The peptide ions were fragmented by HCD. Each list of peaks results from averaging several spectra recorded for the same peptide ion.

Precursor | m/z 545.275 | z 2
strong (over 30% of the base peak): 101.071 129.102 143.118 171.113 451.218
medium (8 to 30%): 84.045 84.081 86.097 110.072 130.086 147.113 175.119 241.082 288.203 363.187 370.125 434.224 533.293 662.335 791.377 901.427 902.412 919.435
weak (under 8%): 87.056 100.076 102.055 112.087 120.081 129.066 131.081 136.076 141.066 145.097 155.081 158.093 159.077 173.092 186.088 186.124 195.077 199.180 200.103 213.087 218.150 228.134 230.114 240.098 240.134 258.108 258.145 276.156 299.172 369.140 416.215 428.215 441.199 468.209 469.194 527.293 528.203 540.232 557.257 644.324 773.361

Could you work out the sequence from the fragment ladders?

The precursor's neutral mass is 1088.535 Da, given m/z 545.275 and charge 2+.

We read the y series from the C-terminus, starting from water plus a proton (19.018):
y1 147.113: +128.095 = K
y2 276.156: +129.043 = E
y3 363.187: +87.031 = S
y4 434.224: +71.037 = A
y5 533.293: +99.069 = V
y6 662.335: +129.042 = tentatively E
y7 791.377: +129.042 = E
y8 919.435: +128.058 = Q
Beyond the last y ion, up to the whole peptide (MH+): 170.11 = a gap (could be A + V, or G + L/I, in either order)

b series, N-terminal end first, starting from the mass of a proton (1.007):
b2 171.113: +170.106 = a gap (could be A + V, or G + L/I, in either order)
b3 299.172: +128.059 = Q
b4 428.215: +129.043 = E
b5 557.257: +129.042 = tentatively E

Partial sequence: (170.106 Da)QE(129.042 Da)VASEK.

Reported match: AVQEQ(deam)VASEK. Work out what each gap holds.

170.106: AV, 170.106 by calculation
129.042: Q(deam), 129.043 by calculation
Total: 1088.535 Da calculated, 1088.535 Da from the precursor.

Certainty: very strong, 99%
Fragment assignments: 84.045 [immonium E-18] | 84.081 [immonium K-17] | 101.071 [immonium Q] | 102.055 [immonium E] | 129.102 [y1-18] | 130.086 [y1-17] | 131.081 [int AS-28] | 141.066 [int AS-18] | 143.118 [a2] | 147.113 [y1] | 159.077 [int AS] | 171.113 [b2] | 228.134 [int VQ] | 230.114 [int QE-28] | 240.098 [int QE-18] | 258.108 [int QE] | 258.145 [y2-18] | 276.156 [y2] | 299.172 [b3] | 363.187 [y3] | 416.215 [y4-18] | 428.215 [b4] | 434.224 [y4] | 451.218 [y8-18^2] | 533.293 [y5] | 540.232 [b5-17] | 557.257 [b5] | 644.324 [y6-18] | 662.335 [y6] | 773.361 [y7-18] | 791.377 [y7] | 901.427 [y8-18] | 902.412 [y8-17] | 919.435 [y8]